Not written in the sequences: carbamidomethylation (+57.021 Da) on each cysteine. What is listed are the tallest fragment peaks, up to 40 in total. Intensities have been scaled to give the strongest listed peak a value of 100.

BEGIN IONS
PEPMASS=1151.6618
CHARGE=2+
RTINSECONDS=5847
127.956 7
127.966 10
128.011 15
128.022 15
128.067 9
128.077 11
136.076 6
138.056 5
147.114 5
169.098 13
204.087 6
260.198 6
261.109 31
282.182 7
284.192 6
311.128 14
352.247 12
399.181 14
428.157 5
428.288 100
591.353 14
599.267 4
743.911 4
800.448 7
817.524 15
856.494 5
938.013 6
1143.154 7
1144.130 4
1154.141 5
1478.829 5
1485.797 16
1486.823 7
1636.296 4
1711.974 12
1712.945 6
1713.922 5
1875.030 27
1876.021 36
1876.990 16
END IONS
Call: VPISLSIDRLEFDLLYPAIK
Match probability: 90%
Formula: C109H176N24O30 | Calculated monoisotopic mass: 2301.2984 Da | Precursor mass error: +4.6 ppm | Explained intensity: 54% | Source protein: BPI fold-containing family B member 1 (BPIFB1, Q8TDL5) | Location: 221-240 | Taxon: Homo sapiens | Observed mass: 2301.309 Da
Matched peaks: y4 428.288, b16 iso1 1876.021, b16 1875.030, b13 1485.797, y7 817.524, y5 591.353, internal PA 169.098, b15 1711.974, precursor-NH3(2+) 1143.154, internal PAI 282.182, imm(Y) 136.076, y2 260.198, b16(2+) 938.013, b15(2+) 856.494, y1 147.114

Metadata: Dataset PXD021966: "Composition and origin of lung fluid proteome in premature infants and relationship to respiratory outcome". The sample was prepared from Homo sapiens. Experimental condition: material: tracheal aspirate; clinical group: intubated premature infant with lung injury. Peptides were generated by digestion with trypsin. Note that the data were acquired on Q Exactive with HCD fragmentation.